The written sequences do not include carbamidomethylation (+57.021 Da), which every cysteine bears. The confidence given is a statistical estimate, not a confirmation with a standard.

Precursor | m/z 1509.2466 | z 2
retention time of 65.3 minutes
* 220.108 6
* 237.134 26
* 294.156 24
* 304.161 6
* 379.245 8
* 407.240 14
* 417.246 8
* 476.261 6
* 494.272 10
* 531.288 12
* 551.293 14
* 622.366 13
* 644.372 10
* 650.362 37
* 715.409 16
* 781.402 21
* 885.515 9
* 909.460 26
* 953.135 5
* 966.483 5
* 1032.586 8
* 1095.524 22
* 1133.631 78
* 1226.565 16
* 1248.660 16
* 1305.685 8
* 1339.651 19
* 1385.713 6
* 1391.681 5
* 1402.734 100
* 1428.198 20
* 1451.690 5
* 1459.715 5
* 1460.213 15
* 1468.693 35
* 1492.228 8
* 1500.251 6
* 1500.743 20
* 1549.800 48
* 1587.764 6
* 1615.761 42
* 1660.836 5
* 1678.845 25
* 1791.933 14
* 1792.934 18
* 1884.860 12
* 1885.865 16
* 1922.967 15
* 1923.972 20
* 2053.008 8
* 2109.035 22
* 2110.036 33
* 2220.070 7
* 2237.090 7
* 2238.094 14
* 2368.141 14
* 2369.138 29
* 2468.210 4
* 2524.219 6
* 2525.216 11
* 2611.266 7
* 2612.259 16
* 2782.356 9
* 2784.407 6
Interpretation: VHGLSGVMQGEMLEFPGN[Deamidated]TFGLALNLER (prob. 99%)
Mods: deamidation on N18
Chemical formula: C133H209N35O41S2
Theoretical neutral mass: 3016.4787 Da
Precursor error: -0.0 ppm
Explained intensity: 93%
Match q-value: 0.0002
Taxon: Cupriavidus necator
Observed mass: 3016.479 Da
Order not shown by the fragments: G21-L22, E27-R28
Ion assignments:
304.161  y2 +ER
417.246  y3 +L
531.288  y4 +N
644.372  y5 +L
715.409  y6 +A
885.515  y8 +GL
1032.586  y9 +F
1133.631  y10 +T
1248.660  y11 +N[Deamidated]
1305.685  y12 +G
1402.734  y13 +P
1549.800  y14 +F
1678.845  y15 +E
1791.933  y16 +L
1922.967  y17 +M
2109.035  y19 +GE
2237.090  y20 +Q
2368.141  y21 +M
2524.219  y23 +GV
2611.266  y24 +S
1459.715  y27++ +HGL
237.134  b2 +VH
294.156  b3 +G
407.240  b4 +L
494.272  b5 +S
551.293  b6 +G
650.362  b7 +V
781.402  b8 +M
909.460  b9 +Q
966.483  b10 +G
1095.524  b11 +E
1226.565  b12 +M
1339.651  b13 +L
1468.693  b14 +E
1615.761  b15 +F
1884.860  b18 +PGN[Deamidated]
1385.713  y13-NH3
1660.836  y15-H2O
2220.070  y20-NH3
476.261  b5-H2O
379.245  a4
622.366  a7
1587.764  a15
1500.251  precursor-H2O++
1500.743  precursor-NH3++
1460.213  y27++ iso1
1792.934  y16 iso1
1885.865  b18 iso1
1923.972  y17 iso1
2110.036  y19 iso1
2238.094  y20 iso1
2369.138  y21 iso1
2525.216  y23 iso1
2612.259  y24 iso1

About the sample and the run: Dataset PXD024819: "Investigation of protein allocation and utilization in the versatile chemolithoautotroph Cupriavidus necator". This sample is of Cupriavidus necator H16 origin. Sample conditions: strain: H16 (DSM 428); genome: GCA_000009285.2; material: whole cells; setting: chemostat steady state; medium: minimal medium, ammonium limitation (fructose carbon source); dilution rate: 0.20 per hour. The protease here was trypsin. Fragmentation by HCD; spectra measured on Q Exactive HF.